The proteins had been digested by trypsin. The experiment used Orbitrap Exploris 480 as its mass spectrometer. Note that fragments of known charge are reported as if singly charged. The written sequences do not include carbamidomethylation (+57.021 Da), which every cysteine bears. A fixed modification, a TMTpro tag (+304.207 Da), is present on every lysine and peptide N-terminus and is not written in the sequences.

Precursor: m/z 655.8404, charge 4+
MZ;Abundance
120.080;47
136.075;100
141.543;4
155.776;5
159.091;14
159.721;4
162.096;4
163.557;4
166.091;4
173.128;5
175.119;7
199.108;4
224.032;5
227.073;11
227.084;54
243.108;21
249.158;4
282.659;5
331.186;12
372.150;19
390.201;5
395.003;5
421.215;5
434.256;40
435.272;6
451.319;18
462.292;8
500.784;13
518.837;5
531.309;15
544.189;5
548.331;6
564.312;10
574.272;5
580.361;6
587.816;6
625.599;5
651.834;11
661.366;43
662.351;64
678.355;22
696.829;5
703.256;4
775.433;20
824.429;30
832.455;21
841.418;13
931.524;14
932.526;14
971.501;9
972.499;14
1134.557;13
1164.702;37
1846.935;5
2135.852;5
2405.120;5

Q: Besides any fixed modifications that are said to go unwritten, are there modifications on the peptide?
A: Negative.

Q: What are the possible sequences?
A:
#1 EPMIGVNQELAYFYPELFR 99%

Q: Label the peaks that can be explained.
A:
- imm. F, 120.080
- imm. Y, 136.075
- y1, 175.119
- NQ internal, 243.108
- y4^2, 282.659
- y5^2, 331.186
- NQE internal, 372.150
- ELF internal, 390.201
- b1, 434.256
- y3, 435.272
- b2, 531.309
- y4, 564.312
- y5, 661.366
- b3, 662.351
- b4, 775.433
- y6, 824.429
- b5, 832.455
- b6, 931.524
- b6 isotope, 932.526
- y7, 971.501
- y8, 1134.557

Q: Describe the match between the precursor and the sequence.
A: Expected m/z 655.8415; deviation -1.6 ppm.

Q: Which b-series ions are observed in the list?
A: b1, b2, b3, b4, b5 and b6.

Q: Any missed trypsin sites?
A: Zero.